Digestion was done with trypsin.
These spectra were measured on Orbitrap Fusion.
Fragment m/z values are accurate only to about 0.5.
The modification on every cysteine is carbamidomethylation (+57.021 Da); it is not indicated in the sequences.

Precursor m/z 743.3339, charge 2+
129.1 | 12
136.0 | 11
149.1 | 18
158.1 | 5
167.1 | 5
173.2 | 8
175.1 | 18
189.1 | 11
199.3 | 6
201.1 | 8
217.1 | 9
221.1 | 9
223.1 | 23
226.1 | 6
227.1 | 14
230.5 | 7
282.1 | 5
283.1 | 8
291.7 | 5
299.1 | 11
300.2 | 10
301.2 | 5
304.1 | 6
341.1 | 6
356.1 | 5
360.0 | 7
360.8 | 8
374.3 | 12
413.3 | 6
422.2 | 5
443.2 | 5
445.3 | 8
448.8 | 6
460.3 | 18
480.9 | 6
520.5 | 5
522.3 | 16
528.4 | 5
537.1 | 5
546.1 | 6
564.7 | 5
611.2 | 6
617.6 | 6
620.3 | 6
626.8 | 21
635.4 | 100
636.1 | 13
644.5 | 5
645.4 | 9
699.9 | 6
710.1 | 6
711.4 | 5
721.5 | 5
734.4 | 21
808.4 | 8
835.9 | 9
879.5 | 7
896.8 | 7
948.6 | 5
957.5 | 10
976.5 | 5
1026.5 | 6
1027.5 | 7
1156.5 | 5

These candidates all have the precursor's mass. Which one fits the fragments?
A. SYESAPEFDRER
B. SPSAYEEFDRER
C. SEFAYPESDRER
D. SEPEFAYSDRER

D fits best.

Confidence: almost certain
Identified fragments: y1 (175.1), y2 (304.1), y3 (460.3), y6^2+ (413.3), y7^2+ (448.8), y8^2+ (522.3), y10^2+ (635.4), y11^2+ (699.9), b2 (217.1), y1-NH3 (158.1), y5-NH3 (645.4), y6-NH3 (808.4), y7-NH3 (879.5), b2-H2O (199.3), a2 (189.1), prec-H2O^2+ (734.4), imm(Y) (136.0)